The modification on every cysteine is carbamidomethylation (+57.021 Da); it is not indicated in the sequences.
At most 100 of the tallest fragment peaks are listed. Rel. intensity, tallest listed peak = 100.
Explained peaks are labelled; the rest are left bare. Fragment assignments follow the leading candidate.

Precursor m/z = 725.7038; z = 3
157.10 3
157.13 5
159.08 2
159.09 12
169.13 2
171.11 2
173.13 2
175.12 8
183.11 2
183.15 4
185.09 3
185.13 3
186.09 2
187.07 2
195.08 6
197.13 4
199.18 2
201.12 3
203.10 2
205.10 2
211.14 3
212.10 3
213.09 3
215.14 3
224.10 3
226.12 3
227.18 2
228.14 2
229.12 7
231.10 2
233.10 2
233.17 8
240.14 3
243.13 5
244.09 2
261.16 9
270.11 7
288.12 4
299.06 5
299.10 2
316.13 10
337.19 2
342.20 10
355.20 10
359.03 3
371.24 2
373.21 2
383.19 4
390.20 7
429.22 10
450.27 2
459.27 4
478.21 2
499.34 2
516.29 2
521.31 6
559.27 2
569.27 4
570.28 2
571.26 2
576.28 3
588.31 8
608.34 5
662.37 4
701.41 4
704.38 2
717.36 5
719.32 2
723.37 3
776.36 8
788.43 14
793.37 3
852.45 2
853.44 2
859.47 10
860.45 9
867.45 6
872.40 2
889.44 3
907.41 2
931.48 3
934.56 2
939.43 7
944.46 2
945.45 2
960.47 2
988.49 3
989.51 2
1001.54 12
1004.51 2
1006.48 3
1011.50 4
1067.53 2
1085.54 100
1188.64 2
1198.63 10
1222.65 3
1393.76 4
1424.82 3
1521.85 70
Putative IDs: unknown
Neutral mass: 2174.090 Da

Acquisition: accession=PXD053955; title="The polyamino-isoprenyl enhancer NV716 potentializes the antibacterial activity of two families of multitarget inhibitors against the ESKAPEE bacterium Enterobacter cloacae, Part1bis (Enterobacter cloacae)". The material is from Enterobacter cloacae. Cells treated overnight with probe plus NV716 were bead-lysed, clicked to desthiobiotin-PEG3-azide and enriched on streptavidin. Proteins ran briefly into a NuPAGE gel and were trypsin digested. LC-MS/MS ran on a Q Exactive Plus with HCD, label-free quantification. Experimental condition: strain: ATCC 23355; material: cell lysate; extract: streptavidin enrichment of click-labelled proteins. The protein sample was treated with trypsin for digestion. Acquisition instrument: Q Exactive Plus. Multiply charged fragments may be listed at their singly charged m/z, since the data were charge-deconvoluted.